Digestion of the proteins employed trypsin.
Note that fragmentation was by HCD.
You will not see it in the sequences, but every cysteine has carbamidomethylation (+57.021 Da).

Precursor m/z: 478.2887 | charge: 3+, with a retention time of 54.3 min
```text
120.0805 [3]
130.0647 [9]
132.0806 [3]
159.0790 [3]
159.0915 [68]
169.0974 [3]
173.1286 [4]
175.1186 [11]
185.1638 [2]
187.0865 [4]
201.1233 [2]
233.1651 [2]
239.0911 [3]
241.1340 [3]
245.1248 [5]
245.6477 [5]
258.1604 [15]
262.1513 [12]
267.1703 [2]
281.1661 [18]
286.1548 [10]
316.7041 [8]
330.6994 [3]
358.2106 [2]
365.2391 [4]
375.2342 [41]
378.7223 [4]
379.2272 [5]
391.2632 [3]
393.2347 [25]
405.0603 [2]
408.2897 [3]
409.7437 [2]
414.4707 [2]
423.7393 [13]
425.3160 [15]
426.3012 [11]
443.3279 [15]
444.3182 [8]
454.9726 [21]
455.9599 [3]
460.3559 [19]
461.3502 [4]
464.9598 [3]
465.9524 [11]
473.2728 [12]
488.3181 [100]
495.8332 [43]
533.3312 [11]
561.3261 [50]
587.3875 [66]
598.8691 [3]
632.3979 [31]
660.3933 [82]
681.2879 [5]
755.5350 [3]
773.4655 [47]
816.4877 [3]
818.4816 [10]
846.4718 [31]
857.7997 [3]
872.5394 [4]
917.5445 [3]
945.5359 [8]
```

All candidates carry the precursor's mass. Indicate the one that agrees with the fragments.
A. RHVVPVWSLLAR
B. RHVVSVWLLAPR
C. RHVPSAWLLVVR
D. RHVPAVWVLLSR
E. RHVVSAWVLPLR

Answer: D
b and y ion matches: 2 for A, 2 for B, 3 for C, 17 for D and 2 for E.

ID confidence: 99%
Ion assignments: imm(W) (159.09) | int(PA) (169.10) | int(LS-CO) (173.13) | y1 (175.12) | int(LS) (201.12) | y2-NH3 (245.12) | b4++ (245.65) | int(VW-CO) (258.16) | y2 (262.15) | b5++ (281.17) | int(VW) (286.15) | b6++ (330.70) | y3-NH3 (358.21) | a3 (365.24) | y3 (375.23) | y6-NH3++ (378.72) | b3 (393.23) | b7++ (423.74) | b8++ (473.27) | y4 (488.32) | a5 (533.33) | b5 (561.33) | y5 (587.39) | a6 (632.40) | b6 (660.39) | y6 (773.47) | a7 (818.48) | b7 (846.47) | y7 (872.54) | a8 (917.54) | b8 (945.54)